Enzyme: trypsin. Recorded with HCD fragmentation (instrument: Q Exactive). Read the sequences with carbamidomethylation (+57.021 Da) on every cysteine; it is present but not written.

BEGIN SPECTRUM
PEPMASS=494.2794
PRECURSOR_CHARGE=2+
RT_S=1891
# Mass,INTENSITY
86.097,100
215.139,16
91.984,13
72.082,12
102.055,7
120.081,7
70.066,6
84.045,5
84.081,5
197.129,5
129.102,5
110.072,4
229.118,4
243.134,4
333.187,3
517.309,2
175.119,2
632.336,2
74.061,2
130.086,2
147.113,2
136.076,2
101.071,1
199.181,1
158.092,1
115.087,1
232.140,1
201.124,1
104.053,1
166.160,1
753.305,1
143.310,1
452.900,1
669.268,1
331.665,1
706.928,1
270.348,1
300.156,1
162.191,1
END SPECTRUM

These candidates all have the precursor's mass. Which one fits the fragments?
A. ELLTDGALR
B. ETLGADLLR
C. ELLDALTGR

Best fit: C

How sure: confident
Assigned peaks: {"immonium T": 74.061, "immonium E-H2O": 84.045, "immonium L/I": 86.097, "a1+": 102.055, "y1-NH3+": 158.092, "y1+": 175.119, "internal LD-CO": 201.124, "a2+": 215.139, "internal LD": 229.118, "y2+": 232.140, "b2+": 243.134, "internal LDA": 300.156, "y3+": 333.187, "y5+": 517.309, "y6+": 632.336}